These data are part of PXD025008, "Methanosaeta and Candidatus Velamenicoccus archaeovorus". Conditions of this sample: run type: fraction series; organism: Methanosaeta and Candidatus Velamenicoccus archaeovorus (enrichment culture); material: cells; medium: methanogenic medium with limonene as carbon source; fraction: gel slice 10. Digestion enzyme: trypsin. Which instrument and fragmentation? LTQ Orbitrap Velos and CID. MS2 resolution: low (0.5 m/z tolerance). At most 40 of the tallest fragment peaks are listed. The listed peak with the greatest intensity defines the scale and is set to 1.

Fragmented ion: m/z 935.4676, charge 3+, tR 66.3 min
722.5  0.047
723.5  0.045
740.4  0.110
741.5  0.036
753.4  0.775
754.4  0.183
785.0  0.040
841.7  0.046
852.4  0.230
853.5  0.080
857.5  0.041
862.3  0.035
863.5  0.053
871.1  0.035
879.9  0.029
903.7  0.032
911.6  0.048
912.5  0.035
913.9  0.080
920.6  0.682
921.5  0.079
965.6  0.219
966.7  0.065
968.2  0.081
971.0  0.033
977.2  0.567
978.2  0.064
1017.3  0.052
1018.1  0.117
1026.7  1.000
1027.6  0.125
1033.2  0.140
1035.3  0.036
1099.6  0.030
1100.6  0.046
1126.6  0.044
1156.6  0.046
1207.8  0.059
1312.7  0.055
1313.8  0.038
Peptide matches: {"VATPANWPNNDFLGDQVIVPPPADEK": "60%"}
Explained peaks: y7 753.4, y8 852.4, y9 965.6, y19++ 1033.2, b7 740.4, b17++ 920.6, b18++ 977.2, b19++ 1026.7, b23++ 1207.8, b7-H2O 722.5, b18-H2O++ 968.2, b7 M+1 741.5, y7 M+1 754.4, y8 M+1 853.5, y9 M+1 966.7